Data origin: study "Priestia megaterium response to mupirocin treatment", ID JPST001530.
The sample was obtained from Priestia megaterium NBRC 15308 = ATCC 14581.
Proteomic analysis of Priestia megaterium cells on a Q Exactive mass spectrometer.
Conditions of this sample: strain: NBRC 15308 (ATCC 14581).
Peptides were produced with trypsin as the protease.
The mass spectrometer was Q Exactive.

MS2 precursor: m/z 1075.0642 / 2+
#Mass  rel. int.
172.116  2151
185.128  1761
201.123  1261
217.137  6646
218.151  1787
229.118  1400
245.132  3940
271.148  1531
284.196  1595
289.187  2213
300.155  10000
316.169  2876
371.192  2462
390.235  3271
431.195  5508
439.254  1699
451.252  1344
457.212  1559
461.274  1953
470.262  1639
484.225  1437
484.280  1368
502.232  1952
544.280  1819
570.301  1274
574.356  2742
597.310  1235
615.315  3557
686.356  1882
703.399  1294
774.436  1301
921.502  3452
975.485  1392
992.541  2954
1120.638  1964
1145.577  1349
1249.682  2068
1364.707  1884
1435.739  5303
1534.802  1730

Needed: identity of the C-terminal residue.
Lysine, K.

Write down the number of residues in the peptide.
21 residues long.

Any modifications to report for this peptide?
No, none to report.

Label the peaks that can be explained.
y2 (218.151); y3 (289.187); y4 (390.235); y5 (461.274); y6 (574.356); y7 (703.399); y8 (774.436); y9 (921.502); y10 (992.541); y11 (1120.638); y12 (1249.682); y13 (1364.707); y14 (1435.739); y15 (1534.802); b2 (245.132); b3 (316.169); b4 (431.195); b5 (544.280); b6 (615.315); y2-NH3 (201.123); b6-H2O (597.310); a2 (217.137); internal LA (185.128); internal DL (229.118); internal LAV (284.196); internal LAD (300.155); internal ADLA (371.192)

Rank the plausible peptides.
{"MLADLAVADEKAFAELATAAK": 0.99}

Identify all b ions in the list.
b2, b3, b4, b5 and b6.

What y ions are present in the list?
y2, y3, y4, y5, y6, y7, y8, y9, y10, y11, y12, y13, y14 and y15.

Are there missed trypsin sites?
It contains 1, located after K11.